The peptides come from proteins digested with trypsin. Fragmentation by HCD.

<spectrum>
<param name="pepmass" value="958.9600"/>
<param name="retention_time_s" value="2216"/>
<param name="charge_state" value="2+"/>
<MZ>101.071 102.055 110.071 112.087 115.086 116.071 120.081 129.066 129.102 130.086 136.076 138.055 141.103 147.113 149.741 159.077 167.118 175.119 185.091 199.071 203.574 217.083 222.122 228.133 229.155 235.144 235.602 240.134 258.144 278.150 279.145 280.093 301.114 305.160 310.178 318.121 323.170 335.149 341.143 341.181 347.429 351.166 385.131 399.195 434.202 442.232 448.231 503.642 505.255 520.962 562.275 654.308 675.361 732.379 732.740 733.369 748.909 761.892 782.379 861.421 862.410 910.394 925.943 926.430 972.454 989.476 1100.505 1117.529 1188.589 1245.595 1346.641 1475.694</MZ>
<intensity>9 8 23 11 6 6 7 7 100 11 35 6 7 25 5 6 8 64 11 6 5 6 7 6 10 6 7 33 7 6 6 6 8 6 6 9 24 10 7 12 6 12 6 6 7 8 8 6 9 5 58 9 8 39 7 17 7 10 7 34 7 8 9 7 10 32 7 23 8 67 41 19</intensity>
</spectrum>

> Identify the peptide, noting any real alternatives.
1. [Gln->pyro-Glu]-QKTTETGAQQEGIGGLC[Carbamidomethyl]R	0.99

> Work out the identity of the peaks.
ion	m/z
immonium Q	101.071
immonium E	102.055
immonium R-NH3	112.087
internal GA	129.066
internal TG	159.077
y_1	175.119
b_2-H2O	222.122
internal GIG	228.133
b_2	240.134
y_2-NH3	318.121
b_3-H2O	323.170
y_2	335.149
b_3	341.181
b_4	442.232
y_3	448.231
y_4	505.255
y_5	562.275
b_6-H2O	654.308
y_6	675.361
y_7	732.379
y_8	861.421
y_9-NH3	972.454
y_9	989.476
y_10-NH3	1100.505
y_10	1117.529
y_11	1188.589
y_12	1245.595
y_13	1346.641
y_14	1475.694

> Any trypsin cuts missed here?
1 (after K2).

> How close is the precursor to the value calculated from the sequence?
The calculated m/z equals 958.9602; accordingly, the error equals -0.2 ppm.

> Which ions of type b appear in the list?
b2, b3 and b4.